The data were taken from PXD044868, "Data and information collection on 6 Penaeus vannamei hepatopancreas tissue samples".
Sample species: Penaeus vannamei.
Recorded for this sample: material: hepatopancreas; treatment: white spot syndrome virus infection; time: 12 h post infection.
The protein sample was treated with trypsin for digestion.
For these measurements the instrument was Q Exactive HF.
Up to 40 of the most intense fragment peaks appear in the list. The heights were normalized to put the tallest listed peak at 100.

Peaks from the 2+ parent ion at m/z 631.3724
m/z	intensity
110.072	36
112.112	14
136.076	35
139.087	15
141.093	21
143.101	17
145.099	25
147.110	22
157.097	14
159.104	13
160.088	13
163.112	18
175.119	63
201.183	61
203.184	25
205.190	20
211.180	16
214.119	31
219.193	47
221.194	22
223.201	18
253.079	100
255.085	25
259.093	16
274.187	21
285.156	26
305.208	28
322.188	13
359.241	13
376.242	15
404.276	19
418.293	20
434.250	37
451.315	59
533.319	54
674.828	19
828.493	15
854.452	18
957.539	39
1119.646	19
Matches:
* [iTRAQ8plex]-EQVIEALR (confidence 60%)
* [iTRAQ8plex]-EVIENVVR (confidence 5%)
Fragment annotation, assuming the first: y1 175.119; y3 359.241; b1 434.250; y7 828.493